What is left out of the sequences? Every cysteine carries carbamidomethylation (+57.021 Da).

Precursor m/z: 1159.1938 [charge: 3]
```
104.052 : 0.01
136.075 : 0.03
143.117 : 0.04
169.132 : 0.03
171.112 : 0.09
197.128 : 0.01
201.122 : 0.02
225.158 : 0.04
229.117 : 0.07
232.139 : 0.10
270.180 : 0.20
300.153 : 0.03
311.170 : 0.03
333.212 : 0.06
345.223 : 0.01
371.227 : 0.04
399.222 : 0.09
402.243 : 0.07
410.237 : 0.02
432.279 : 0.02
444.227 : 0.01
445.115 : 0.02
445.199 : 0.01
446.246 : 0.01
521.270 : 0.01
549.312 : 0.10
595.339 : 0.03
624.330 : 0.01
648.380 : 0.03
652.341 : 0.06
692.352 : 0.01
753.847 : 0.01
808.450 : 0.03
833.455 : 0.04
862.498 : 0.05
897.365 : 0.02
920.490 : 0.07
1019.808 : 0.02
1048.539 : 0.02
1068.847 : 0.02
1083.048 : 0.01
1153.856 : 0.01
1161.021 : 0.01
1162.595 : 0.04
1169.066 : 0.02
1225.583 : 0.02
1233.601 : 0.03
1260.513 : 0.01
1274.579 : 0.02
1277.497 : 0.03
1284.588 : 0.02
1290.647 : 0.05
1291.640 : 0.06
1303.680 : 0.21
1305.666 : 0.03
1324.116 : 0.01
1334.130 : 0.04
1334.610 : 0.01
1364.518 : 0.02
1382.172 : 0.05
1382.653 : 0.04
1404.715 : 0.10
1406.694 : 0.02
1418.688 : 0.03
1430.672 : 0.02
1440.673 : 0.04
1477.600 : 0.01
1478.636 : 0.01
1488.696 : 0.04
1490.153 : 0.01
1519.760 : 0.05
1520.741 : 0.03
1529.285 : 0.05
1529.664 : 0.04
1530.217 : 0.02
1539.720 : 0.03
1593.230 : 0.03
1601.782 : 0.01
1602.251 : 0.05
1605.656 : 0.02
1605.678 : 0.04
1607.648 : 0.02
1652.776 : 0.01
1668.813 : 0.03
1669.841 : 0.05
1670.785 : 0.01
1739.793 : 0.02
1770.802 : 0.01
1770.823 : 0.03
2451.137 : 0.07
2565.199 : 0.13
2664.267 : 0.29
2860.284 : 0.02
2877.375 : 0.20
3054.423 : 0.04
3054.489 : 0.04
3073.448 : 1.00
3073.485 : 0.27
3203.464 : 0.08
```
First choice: LGTDK[Crotonyl]CDNSSMSLQMGYTQGANQSGQVFGLGR [very low]
Fragment annotation:
Imm-M	104.052
Imm-Y	136.075
a2	143.117
b2	171.112
y2	232.139
y3	345.223
y4	402.243
y5	549.312
y6	648.380
y8	833.455
y9	920.490
y10	1048.539
y11	1162.595
b11	1277.497
y13	1290.647
y13 iso1	1291.640
y15	1519.760
b14	1605.678

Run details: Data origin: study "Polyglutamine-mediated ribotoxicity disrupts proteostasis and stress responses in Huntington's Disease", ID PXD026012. Species in the dataset: Homo sapiens and Mus musculus. Sample details: method: HCD, Orbitrap MS/MS peak list (MaxQuant). Cleaved with trypsin. Note that fragments of known charge are reported as if singly charged.